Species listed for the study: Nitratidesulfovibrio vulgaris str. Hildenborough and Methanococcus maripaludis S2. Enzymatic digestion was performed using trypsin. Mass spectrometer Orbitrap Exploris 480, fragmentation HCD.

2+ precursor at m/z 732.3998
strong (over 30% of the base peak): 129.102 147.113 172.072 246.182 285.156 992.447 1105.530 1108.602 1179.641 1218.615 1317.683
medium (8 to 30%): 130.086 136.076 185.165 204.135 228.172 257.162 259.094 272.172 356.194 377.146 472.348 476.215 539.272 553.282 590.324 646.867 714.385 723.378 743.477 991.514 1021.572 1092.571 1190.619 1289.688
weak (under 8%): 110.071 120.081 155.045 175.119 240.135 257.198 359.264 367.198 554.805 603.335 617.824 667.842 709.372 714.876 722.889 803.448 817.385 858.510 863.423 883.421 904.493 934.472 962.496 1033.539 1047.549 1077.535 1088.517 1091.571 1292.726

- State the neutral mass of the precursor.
  Applying (m/z − 1.00728) × 2 yields 1462.785 Da.

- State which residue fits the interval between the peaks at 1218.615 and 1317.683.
  The observed gap, 99.068, agrees with the residue mass of valine (V), 99.068.

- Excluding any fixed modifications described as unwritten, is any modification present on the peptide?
  No modification to report.

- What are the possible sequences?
  GNLASYDRDLIVK [near certain]

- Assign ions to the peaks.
  129.102 y1-H2O; 130.086 y1-NH3; 136.076 imm Y; 147.113 y1; 155.045 b2-NH3; 172.072 b2; 228.172 y2-H2O; 246.182 y2; 257.162 a3; 285.156 b3; 356.194 b4; 359.264 y3; 472.348 y4; 554.805 y9²⁺; 590.324 y10²⁺; 646.867 y11²⁺; 743.477 y6; 858.510 y7; 992.447 b9; 1021.572 y8; 1077.535 a10; 1091.571 y9-NH3; 1105.530 b10; 1108.602 y9; 1179.641 y10; 1190.619 a11; 1218.615 b11; 1289.688 a12; 1292.726 y11; 1317.683 b12

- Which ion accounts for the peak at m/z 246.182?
  That's y2 at m/z 246.182, in other words the last 2 residues (VK), charge 1+.

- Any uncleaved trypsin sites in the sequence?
  1 (after R8).